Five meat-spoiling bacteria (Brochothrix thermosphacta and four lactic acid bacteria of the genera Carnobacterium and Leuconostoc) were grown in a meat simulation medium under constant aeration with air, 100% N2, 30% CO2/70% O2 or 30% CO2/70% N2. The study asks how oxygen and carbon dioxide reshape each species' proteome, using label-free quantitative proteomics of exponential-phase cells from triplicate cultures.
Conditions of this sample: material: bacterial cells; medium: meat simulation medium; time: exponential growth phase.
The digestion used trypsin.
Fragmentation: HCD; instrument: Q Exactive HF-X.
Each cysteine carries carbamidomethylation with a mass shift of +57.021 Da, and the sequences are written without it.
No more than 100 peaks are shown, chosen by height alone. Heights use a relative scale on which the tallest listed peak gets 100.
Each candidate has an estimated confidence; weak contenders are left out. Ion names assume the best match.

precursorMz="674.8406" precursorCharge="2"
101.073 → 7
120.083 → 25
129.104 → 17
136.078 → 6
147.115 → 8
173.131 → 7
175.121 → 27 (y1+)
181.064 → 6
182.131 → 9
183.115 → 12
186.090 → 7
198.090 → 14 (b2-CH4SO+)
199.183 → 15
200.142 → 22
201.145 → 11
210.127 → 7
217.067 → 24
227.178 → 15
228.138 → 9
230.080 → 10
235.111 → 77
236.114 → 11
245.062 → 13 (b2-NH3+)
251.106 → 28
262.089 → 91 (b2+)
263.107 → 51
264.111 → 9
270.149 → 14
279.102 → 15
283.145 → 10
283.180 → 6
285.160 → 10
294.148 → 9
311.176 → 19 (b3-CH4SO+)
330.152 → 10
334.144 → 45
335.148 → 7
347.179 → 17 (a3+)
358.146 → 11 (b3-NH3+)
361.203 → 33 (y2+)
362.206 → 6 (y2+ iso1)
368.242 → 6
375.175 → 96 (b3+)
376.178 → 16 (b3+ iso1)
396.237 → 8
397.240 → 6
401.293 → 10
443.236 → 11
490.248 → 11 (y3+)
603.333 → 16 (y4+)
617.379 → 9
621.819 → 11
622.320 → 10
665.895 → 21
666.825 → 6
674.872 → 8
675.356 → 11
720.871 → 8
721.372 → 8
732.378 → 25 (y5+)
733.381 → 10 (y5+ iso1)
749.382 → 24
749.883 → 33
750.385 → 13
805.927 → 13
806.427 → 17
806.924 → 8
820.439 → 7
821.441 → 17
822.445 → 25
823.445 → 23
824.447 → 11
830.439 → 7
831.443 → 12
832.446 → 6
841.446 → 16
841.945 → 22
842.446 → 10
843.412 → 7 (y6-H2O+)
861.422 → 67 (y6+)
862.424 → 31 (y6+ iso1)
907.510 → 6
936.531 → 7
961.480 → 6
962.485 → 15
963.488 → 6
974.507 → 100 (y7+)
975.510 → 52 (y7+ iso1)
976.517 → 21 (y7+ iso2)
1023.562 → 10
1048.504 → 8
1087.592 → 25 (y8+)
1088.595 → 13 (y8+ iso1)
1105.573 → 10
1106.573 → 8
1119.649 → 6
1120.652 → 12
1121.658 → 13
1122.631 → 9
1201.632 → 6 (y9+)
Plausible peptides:
1. M[Oxidation]NIIEELEWR | near certain
Chemical formula: C59H93N15O19S
Calculated mass: 1347.6493 Da
Precursor mass error: +12.9 ppm
Intensity explained: 41%
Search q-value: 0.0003
Order taken from the database: none